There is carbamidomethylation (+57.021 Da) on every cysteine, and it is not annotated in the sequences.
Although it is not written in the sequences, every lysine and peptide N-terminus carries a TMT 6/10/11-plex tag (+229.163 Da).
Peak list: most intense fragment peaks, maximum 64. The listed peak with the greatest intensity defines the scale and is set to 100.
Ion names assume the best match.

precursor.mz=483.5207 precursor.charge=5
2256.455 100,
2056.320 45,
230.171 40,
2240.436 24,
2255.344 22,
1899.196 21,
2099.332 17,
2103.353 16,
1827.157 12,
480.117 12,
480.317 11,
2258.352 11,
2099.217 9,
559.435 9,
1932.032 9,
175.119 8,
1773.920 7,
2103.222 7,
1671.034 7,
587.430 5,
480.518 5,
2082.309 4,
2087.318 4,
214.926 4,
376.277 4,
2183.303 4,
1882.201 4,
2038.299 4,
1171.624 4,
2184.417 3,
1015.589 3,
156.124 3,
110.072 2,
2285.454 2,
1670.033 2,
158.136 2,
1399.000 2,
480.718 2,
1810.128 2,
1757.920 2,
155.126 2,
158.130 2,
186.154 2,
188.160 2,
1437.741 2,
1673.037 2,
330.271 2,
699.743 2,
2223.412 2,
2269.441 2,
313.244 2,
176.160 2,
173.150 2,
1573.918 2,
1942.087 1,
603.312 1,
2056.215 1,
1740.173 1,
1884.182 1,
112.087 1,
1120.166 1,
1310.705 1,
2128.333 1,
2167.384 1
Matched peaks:
* 376.277 = y1
* 1015.589 = y7
* 1827.157 = y10
* 587.430 = b1
* 1399.000 = b4
* 1882.201 = b9
* 2038.299 = b10
* 1810.128 = y10-NH3
* 559.435 = a1
* 480.117 = parent-NH3^5
* 112.087 = immonium R-NH3
* 230.171 = whole tag
* 480.317 = parent-NH3^5+i
* 480.518 = parent-NH3^5+2i
* 480.718 = parent-NH3^5+3i
Candidate: KPKKPNSANRK
Posterior probability: 90%
Elemental formula: C94[13C]20H198N25[15N]5O25; Precursor error: +0.2 ppm; Bond coverage: 4 of 10; Organism: Homo sapiens; Measured neutral mass: 2412.567 Da

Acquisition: Species of origin: Homo sapiens. Conditions of this sample: strain: iPSC line with NKX2-1 GFP and SFTPC tdTomato reporters; material: iPSC-derived alveolar epithelial type 2 cells; genotype: doxycycline-inducible KRAS G12D in AAVS1; extract: whole proteome; tmt mix: doxycycline vs vehicle. Proteins were subjected to digestion with trypsin. Tandem mass spectra were obtained on Q Exactive HF-X. Where isotope peaks gave a fragment's charge, it was converted to its singly charged m/z.